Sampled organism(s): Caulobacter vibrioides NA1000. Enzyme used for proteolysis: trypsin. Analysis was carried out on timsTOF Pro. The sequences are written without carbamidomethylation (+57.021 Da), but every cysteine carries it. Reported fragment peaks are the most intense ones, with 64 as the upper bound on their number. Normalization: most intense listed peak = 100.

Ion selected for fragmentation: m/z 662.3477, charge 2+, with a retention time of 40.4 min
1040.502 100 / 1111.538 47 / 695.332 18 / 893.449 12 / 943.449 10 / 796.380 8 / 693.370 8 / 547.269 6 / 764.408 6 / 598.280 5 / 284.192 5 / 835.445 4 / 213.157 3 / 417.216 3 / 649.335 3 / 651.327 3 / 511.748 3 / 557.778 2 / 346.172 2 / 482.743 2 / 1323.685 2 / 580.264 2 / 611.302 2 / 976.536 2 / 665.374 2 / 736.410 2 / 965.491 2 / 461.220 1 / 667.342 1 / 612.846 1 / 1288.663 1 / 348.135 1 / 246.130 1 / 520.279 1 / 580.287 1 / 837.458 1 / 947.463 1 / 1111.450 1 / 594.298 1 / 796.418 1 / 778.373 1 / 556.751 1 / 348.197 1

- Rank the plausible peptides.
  {"LVAPFTPHLAEE": 0.99}

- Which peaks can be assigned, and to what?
  213.157 [b2]; 284.192 [b3]; 346.172 [int(PFT)]; 348.135 [y3]; 461.220 [y4]; 511.748 [y9-H2O^2]; 547.269 [y10-H2O^2]; 580.264 [y5-H2O]; 580.287 [int(PFTPH)]; 598.280 [y5]; 693.370 [int(PFTPHL)]; 695.332 [y6]; 778.373 [y7-H2O]; 796.380 [y7]; 943.449 [y8]; 1040.502 [y9]; 1111.538 [y10]; 1323.685 [precursor]

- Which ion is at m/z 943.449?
  Ion y8 is the peak at m/z 943.449: the last 8 residues (FTPHLAEE), charge 1+.